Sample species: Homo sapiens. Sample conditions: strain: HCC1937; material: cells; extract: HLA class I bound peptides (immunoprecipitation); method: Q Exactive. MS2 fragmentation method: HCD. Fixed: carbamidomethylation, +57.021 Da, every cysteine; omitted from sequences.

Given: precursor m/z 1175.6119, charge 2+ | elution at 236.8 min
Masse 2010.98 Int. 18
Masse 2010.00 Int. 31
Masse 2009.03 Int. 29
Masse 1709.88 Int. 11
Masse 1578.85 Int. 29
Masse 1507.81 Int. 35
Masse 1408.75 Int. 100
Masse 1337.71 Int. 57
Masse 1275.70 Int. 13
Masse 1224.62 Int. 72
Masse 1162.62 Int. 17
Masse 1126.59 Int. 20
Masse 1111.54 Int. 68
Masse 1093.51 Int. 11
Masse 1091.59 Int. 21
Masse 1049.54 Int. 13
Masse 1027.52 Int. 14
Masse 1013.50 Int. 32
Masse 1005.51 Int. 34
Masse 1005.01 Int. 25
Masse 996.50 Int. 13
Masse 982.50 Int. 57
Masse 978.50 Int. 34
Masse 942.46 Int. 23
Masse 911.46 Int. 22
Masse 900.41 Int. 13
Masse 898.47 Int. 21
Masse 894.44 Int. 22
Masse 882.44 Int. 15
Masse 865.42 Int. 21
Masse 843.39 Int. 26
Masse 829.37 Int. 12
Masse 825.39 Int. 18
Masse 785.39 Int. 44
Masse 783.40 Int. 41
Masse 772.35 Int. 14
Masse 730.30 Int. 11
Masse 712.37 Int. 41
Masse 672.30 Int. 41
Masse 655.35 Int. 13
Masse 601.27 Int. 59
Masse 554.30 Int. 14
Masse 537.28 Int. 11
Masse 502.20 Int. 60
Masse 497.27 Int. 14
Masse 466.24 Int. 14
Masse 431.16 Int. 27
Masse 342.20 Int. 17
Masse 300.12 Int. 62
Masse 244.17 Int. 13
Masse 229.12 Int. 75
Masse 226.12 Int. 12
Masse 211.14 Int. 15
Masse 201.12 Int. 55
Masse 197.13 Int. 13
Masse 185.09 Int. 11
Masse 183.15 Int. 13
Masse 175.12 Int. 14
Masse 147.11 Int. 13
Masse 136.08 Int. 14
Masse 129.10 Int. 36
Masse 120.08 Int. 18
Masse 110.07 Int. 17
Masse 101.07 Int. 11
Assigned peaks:
101.07 imm(Q)
110.07 imm(H)
183.15 internal LP-CO
185.09 internal PS
201.12 a2
211.14 internal LP
229.12 b2
300.12 internal PSD
342.20 b3
431.16 internal PSDM
497.27 y4
502.20 internal PSDMA
554.30 y5
601.27 internal PSDMAV
655.35 y6
712.37 y7
772.35 b7
783.40 y8
825.39 b8-H2O
843.39 b8
894.44 y9-NH3
911.46 y9
942.46 b9
982.50 y10
996.50 y20-NH3^2
1005.01 y20^2
1005.51 y20^2 M+1
1013.50 b10
1111.54 y11
1126.59 b11
1224.62 y12
1337.71 y13
1408.75 y14
1507.81 y15
1578.85 y16
1709.88 y17
2009.03 y20
Possible sequences:
  DLLPSDMAVALLEAQAGTGHIID: 90%
Calculated mass: 2349.1886 Da | Backbone bonds with an ion: 16 of 22 | Taxon: Homo sapiens